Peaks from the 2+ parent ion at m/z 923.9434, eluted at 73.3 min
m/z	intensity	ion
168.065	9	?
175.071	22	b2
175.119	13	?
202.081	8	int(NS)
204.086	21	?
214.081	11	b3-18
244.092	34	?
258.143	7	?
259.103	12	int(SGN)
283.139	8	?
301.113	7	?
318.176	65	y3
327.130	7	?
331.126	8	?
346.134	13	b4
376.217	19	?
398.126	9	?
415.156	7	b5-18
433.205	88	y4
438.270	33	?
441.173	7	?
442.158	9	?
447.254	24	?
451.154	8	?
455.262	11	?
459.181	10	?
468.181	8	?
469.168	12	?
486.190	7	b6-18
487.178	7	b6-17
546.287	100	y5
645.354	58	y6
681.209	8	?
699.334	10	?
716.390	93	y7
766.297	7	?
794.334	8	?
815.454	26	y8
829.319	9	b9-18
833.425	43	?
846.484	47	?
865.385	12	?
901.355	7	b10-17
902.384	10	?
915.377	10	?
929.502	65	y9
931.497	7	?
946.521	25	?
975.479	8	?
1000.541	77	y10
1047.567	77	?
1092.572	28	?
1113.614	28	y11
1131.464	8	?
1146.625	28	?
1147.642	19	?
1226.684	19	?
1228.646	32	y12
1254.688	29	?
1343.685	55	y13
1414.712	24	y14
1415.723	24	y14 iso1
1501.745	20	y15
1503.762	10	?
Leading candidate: SSGNSADDLANVAVIDGNK (0.99)
Modifications: none | Chemical formula: C74H123N23O32 | Calculated mass: 1845.8704 Da | Bonds covered: 14 of 18 | Observed mass: 1845.872 Da

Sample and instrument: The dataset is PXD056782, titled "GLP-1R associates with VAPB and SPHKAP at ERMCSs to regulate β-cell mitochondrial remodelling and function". The sample originates from Rattus norvegicus. Experimental condition: material: beta cell line (insulinoma cells); extract: anti-FLAG co-immunoprecipitate, on-bead tryptic digest. Digestion protease: trypsin. Instrument = Q Exactive; fragmentation = HCD.